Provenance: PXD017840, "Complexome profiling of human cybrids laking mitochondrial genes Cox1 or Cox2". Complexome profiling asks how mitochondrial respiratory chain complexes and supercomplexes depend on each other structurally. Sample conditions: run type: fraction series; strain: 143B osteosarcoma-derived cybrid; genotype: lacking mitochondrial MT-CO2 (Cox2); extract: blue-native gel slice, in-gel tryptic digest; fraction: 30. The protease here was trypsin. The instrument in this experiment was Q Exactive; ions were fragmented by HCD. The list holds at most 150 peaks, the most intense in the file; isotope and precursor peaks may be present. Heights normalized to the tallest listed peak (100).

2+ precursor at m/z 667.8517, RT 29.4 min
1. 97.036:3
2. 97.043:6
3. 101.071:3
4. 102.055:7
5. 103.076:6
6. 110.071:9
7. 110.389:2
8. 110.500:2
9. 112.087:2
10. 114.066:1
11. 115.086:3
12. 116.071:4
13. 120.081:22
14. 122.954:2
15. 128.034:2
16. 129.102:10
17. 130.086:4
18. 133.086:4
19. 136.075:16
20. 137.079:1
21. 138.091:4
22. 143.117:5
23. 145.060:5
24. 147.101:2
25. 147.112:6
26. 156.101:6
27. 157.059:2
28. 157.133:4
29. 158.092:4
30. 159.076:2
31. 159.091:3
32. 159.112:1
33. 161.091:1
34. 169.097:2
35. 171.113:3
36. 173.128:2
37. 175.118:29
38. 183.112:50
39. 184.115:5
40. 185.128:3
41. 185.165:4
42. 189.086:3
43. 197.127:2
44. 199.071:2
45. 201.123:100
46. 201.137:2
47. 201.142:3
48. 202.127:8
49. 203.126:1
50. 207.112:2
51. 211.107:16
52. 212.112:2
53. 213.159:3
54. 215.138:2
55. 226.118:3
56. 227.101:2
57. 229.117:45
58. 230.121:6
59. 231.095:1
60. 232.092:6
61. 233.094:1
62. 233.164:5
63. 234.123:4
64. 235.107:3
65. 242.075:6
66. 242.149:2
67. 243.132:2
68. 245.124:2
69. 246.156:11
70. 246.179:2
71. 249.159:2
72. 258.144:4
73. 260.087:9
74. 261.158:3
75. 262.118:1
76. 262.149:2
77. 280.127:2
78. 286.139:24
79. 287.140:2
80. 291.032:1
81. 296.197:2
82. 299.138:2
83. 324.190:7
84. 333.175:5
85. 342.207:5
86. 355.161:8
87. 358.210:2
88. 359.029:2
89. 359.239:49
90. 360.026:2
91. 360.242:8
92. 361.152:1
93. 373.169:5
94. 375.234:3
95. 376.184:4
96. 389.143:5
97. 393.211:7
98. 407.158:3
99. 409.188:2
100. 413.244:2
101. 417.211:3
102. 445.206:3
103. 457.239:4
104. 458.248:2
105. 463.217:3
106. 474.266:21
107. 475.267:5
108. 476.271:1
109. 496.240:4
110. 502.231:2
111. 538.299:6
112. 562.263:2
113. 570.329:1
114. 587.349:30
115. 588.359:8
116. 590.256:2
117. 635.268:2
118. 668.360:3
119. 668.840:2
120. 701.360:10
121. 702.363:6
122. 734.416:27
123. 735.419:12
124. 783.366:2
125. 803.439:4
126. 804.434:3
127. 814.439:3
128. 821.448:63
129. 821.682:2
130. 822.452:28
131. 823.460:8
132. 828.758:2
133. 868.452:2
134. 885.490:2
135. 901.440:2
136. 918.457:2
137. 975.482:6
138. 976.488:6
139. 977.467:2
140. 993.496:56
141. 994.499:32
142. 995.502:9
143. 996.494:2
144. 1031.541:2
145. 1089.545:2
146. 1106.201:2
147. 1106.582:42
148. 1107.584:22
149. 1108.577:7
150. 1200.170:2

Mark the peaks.
175.118: y1, 246.156: y2, 359.239: y3, 474.266: y4, 587.349: y5, 734.416: y6, 821.448: y7, 993.496: y8, 1106.582: y9, 229.117: b2, 1089.545: b9, 158.092: y1-17, 457.239: y4-17, 570.329: y5-17, 803.439: y7-18, 975.482: y8-18, 211.107: b2-18, 324.190: b3-18, 496.240: b4-18, 102.055: a1, 201.123: a2, 157.133: int. LA-28, 185.128: int. LA, 185.165: int. VL-28, 207.112: int. SF-28, 213.159: int. VL, 232.092: int. D[+57.0215]S-28, 233.164: int. FL-28, 235.107: int. SF, 242.075: int. D[+57.0215]S-18, 258.144: int. LD[+57.0215]-28, 260.087: int. D[+57.0215]S, 261.158: int. FL, 286.139: int. LD[+57.0215], 355.161: int. LD[+57.0215]S-18, 373.169: int. LD[+57.0215]S, 376.184: int. FLD, 389.143: int. D[+57.0215]SF-18, 407.158: int. D[+57.0215]SF, 463.217: int. SFLD, 112.087: immonium R-17, 120.081: immonium F, 202.127: a2 13C, 212.112: b2-18 13C, 230.121: b2 13C, 233.094: int. D[+57.0215]S-28 13C, 287.140: int. LD[+57.0215] 13C, 360.242: y3 13C, 475.267: y4 13C, 476.271: y4 13C2, 735.419: y6 13C, 822.452: y7 13C, 823.460: y7 13C2, 976.488: y8-18 13C, 994.499: y8 13C, 995.502: y8 13C2, 1107.584: y9 13C, 1108.577: y9 13C2

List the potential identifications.
EVLD[+57.0215]SFLDLAR (confidence 90%)